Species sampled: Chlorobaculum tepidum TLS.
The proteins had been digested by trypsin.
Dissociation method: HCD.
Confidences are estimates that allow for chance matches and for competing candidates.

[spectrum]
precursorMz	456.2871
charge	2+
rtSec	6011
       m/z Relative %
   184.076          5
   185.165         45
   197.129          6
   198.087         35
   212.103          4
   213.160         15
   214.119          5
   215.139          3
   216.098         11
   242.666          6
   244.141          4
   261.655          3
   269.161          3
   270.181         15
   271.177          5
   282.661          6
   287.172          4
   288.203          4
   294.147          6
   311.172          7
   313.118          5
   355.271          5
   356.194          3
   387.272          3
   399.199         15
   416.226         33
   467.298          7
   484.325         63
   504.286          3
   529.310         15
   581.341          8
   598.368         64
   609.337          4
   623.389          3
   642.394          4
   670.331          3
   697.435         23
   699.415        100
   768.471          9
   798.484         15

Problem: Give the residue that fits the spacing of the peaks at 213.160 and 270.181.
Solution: The spacing comes out at 57.021. That corresponds to glycine (G), residue mass 57.021.

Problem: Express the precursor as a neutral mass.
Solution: It is 910.560 Da, since (m/z − 1.00728) × 2 gives that value.

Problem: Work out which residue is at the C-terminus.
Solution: Arginine, i.e. R.

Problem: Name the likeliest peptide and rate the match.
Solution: {"IVGLLPGSR": "near certain, 99%"}

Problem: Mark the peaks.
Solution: 416.226 is y4; 529.310 is y5; 642.394 is y6; 699.415 is y7; 798.484 is y8; 213.160 is b2; 270.181 is b3; 244.141 is y2-18; 399.199 is y4-17; 185.165 is a2

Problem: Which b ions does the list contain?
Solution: b2 and b3.